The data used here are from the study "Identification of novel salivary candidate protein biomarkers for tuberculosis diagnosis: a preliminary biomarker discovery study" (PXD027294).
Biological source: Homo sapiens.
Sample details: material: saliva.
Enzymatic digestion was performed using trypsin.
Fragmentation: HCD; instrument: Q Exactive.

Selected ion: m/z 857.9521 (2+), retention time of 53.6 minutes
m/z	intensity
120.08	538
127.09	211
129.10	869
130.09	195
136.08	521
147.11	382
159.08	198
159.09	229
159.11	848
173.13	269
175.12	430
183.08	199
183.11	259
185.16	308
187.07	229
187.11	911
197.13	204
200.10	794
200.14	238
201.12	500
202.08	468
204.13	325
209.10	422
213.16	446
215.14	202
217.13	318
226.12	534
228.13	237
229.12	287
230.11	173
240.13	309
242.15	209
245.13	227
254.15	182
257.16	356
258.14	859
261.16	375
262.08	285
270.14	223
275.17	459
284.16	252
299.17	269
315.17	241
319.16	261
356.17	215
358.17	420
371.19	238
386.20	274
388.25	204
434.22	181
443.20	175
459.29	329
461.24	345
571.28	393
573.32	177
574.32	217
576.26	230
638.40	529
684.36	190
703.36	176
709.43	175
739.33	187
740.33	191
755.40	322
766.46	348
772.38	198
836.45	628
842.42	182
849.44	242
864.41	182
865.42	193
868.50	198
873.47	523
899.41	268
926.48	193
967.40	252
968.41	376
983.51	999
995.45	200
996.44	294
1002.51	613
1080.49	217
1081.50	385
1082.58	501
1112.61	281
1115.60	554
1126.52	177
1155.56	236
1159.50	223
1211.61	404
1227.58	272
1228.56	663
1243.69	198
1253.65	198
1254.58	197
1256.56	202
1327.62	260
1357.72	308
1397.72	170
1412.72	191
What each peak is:
mz,ion
147.11,y1
275.17,y2
388.25,y3
459.29,y4
574.32,y5
703.36,y6
873.47,y8
1002.51,y9
1115.60,y10
1243.69,y11
1357.72,y12
187.07,b2
358.17,b3
842.42,b7
1327.62,b12
129.10,y1-H2O
130.09,y1-NH3
257.16,y2-H2O
258.14,y2-NH3
159.08,a2
849.44,precursor-NH3++
Rank 1: DAK(+43.01)NKLEGLEDALQK (fairly high, 85%)
Mods: carbamylation on K3 | Molecular formula: C72H123N21O27 | Monoisotopic mass: 1713.8897 Da | Mass error: -0.0 ppm | Share of listed intensity explained: 24% | Backbone bonds with an ion: 12 of 14 | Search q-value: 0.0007 | Precursor neutral mass: 1713.890 Da